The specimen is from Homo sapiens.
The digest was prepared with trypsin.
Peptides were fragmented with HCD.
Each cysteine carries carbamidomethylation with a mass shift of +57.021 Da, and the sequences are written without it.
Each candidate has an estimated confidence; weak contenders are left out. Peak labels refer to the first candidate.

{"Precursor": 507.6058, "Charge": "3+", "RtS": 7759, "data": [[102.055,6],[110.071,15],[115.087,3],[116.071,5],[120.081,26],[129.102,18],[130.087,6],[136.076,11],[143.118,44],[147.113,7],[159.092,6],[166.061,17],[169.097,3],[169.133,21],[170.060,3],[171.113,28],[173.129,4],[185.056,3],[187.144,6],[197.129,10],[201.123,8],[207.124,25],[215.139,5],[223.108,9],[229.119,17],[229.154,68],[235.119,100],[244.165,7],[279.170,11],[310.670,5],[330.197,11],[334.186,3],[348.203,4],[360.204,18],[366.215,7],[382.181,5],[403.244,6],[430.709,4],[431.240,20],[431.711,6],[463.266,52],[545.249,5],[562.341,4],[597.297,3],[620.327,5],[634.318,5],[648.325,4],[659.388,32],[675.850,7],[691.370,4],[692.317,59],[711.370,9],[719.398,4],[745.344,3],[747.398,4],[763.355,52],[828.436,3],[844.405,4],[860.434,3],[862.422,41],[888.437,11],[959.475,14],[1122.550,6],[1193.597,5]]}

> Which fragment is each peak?
Imm-H	110.071
Imm-F	120.081
a2	143.118
int(PV-CO)	169.133
b2	171.113
int(PV)	197.129
int(LD-CO)	201.123
int(PH-CO)	207.124
int(LD)	229.119
y2	229.154
int(PH)	235.119
y6²⁺	330.197
int(VPH)	334.186
y3-H2O	348.203
y3	366.215
int(PVPH)	431.240
b7²⁺	431.711
y4	463.266
int(RCLD)	545.249
b5	634.318
y6	659.388
y11²⁺	675.850
y12²⁺	711.370
a6	719.398
b6	747.398
b7-H2O	844.405
b7	862.422
b8	959.475

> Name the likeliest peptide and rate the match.
VAFRCLDPVPHPI
ID confidence: high

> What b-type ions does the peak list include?
b2, b5, b6, b7 and b8.